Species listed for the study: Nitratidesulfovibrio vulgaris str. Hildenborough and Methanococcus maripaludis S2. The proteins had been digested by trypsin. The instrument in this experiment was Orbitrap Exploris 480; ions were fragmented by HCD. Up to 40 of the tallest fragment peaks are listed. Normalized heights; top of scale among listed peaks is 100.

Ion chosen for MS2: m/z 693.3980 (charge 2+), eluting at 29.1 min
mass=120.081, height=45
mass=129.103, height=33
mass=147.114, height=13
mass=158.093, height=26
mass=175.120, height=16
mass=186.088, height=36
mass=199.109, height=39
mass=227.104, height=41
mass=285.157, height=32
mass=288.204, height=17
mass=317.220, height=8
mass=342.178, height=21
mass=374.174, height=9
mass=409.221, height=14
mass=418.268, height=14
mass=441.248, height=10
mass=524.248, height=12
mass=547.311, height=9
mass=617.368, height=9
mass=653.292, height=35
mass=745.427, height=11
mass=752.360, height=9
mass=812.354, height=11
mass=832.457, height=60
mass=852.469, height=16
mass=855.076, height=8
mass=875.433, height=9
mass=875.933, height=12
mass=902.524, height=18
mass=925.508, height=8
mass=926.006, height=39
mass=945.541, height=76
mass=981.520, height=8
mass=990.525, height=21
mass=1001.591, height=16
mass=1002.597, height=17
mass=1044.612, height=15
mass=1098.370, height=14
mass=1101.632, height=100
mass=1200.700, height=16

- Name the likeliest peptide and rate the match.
  NAVGVISQTDILR (high, 99%)

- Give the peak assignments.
  * 158.093 = a2
* 175.120 = y1
* 186.088 = b2
* 285.157 = b3
* 288.204 = y2
* 342.178 = b4
* 441.248 = b5
* 617.368 = y5
* 745.427 = y6
* 832.457 = y7
* 852.469 = b9-H2O
* 945.541 = y8
* 1044.612 = y9
* 1101.632 = y10
* 1200.700 = y11
Looks chimeric with: IMGHRQPGEDYKTVHPPLEEMDFVEDYAR (5+, m/z 692.73): y3 409.221, y4 524.248, y5 653.292, y6 752.360